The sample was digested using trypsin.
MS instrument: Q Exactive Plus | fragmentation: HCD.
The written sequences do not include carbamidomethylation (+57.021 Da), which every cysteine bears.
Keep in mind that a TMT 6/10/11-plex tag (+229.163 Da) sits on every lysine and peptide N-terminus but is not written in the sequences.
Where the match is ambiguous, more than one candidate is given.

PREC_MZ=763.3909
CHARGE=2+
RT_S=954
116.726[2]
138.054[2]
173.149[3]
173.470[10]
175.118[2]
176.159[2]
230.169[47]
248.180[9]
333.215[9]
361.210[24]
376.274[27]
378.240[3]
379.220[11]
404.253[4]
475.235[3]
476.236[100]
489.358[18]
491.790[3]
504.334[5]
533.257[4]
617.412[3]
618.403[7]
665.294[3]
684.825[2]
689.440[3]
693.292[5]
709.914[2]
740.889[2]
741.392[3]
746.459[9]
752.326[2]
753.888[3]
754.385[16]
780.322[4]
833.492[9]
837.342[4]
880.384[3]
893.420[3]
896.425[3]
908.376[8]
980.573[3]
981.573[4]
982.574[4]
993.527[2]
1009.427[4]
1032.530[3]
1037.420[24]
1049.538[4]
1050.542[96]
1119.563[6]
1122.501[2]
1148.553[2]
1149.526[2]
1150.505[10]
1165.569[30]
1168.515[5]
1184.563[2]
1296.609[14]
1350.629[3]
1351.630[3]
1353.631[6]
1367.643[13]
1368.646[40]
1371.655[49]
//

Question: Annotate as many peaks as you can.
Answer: y1 +K at 376.274, y2 +L at 489.358, y3 +E at 618.403, y4 +A at 689.440, y5 +G at 746.459, y6 +S at 833.492, y7 +C at 993.527, y8 +G at 1050.542, y9 +N(+0.98) at 1165.569, b1 +M at 361.210, b2 +N(+0.98) at 476.236, b3 +G at 533.257, b4 +C at 693.292, b5 +S at 780.322, b6 +G at 837.342, b7 +A at 908.376, b8 +E at 1037.420, b9 +L at 1150.505, y8-H2O at 1032.530, y9-NH3 at 1148.553, a1 at 333.215, a4 at 665.294, a5 at 752.326, a7 at 880.384, a8 at 1009.427, parent-H2O++ at 754.385, intact tag at 230.169

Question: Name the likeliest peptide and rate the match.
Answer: MN(+0.98)GCSGAELK
Confidence: near certain

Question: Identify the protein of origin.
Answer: 26S proteasome regulatory subunit 8 homolog (CTHT_0007690, G0RYS1, Chaetomium thermophilum), residues 334 to 343.